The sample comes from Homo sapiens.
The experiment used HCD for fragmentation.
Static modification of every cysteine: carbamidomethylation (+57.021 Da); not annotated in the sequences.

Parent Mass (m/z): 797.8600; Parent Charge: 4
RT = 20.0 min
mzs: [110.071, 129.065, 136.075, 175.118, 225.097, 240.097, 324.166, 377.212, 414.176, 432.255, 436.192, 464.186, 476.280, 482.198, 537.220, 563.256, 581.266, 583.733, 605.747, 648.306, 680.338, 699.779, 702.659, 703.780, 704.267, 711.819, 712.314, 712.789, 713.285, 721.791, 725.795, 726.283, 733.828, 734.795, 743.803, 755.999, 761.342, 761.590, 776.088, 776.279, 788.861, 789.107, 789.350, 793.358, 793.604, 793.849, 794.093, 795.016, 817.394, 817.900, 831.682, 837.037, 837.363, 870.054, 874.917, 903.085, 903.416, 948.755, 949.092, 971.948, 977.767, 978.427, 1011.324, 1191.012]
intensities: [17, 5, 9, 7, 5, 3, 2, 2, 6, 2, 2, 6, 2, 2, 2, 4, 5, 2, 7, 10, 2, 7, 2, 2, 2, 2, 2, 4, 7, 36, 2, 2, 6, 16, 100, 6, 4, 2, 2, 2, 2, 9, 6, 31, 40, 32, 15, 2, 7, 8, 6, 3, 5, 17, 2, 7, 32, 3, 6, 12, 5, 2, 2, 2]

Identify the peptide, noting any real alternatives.
1. EQSHVVQDCYHGDGQSYRGTYSTTVTGR	near certain

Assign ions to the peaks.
[(110.071, "imm. H"), (136.075, "imm. Y"), (175.118, "y1"), (225.097, "int. SH"), (240.097, "b2-18"), (324.166, "int. SHV"), (432.255, "y4"), (464.186, "b4-18"), (482.198, "b4"), (563.256, "b5-18"), (581.266, "b5"), (648.306, "y18^3+"), (680.338, "b6"), (702.659, "y19^3+"), (711.819, "y25^4+"), (755.999, "y20^3+"), (793.358, "parent-18^4+"), (793.604, "parent-17^4+"), (793.849, "parent-17^4+ isotope"), (794.093, "parent-17^4+ 2nd isotope"), (817.394, "y15^2+"), (817.900, "y15^2+ isotope"), (837.037, "y22^3+"), (870.054, "y23^3+"), (874.917, "y16^2+"), (903.085, "y24^3+"), (903.416, "y17^2+"), (948.755, "y25^3+"), (949.092, "y25^3+ isotope"), (971.948, "y18^2+"), (977.767, "y26^3+"), (1191.012, "y21^2+")]